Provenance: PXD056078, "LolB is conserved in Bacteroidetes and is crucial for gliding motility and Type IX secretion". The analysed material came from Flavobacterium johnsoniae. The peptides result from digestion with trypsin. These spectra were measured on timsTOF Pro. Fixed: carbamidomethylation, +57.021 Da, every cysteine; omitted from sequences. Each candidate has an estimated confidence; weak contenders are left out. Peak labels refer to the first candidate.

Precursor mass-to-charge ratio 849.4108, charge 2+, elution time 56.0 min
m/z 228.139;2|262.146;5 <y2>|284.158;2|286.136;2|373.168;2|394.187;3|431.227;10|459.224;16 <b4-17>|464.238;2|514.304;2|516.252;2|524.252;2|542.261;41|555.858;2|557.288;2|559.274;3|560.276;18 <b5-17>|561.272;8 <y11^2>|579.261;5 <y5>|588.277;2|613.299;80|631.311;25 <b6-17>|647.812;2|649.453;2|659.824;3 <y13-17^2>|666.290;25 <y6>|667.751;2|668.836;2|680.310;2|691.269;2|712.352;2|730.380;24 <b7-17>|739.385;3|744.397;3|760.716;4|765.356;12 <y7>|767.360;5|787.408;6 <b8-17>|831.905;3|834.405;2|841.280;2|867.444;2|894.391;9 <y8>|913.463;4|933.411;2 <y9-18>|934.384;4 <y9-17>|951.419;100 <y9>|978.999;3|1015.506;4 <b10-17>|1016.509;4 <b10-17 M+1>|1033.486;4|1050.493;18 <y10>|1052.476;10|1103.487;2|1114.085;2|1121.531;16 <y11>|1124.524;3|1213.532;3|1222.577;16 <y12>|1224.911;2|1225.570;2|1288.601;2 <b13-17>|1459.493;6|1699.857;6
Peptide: QSFITAVGEVSDAMSR - almost certain, 99%
Calculated monoisotopic mass: 1696.8090 Da | Precursor error: -1.2 ppm | Share of listed intensity explained: 57% | Backbone bonds with an ion: 9 of 15 | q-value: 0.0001 | Species: Flavobacterium johnsoniae | Measured neutral mass: 1696.807 Da | Order taken from the database: Q1-I4, D12-M14, S15-R16